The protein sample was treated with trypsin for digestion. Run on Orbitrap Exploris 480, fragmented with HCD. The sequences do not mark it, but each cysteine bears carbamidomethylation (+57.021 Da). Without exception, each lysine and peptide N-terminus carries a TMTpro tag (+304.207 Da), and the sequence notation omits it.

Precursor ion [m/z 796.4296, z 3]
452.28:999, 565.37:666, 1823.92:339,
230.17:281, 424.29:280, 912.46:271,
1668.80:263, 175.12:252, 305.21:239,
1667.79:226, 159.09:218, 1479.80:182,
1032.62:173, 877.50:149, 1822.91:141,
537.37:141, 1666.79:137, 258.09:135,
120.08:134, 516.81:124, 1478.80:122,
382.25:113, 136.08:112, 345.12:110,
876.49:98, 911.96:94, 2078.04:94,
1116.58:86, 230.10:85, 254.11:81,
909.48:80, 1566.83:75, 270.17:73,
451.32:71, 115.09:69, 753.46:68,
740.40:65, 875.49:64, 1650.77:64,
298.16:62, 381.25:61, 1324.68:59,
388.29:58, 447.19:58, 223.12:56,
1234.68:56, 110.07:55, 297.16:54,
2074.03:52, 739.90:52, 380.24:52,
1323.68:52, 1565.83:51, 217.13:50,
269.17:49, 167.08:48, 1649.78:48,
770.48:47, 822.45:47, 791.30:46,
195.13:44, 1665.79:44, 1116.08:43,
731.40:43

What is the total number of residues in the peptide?
Peptide length = 14 residues.

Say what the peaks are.
| m/z | ion |
|---|---|
| 175.12 | y1 +R |
| 770.48 | y3 +YK |
| 1032.62 | y5 +YV |
| 516.81 | y5²⁺ |
| 1234.68 | y7 +SD |
| 1478.80 | y9 +PF |
| 739.90 | y9²⁺ |
| 1565.83 | y10 +S |
| 1822.91 | y12 +PC |
| 911.96 | y12²⁺ |
| 452.28 | b1 +F |
| 565.37 | b2 +I |
| 822.45 | b4 +PC |
| 909.48 | b5 +S |
| 753.46 | y3-NH3 |
| 424.29 | a1 |
| 537.37 | a2 |
| 230.10 | internal-PC-CO |
| 258.09 | internal-PC |
| 345.12 | internal-PCS |
| 447.19 | internal-PFSD |
| 120.08 | F immonium |
| 136.08 | Y immonium |
| 305.21 | tag ion |
| 740.40 | y9²⁺ 13C |
| 1479.80 | y9 13C |
| 1566.83 | y10 13C |

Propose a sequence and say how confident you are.
FIPCSPFSDYVYKR
Confidence: secure

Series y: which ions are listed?
y1, y3, y5, y7, y9, y10 and y12.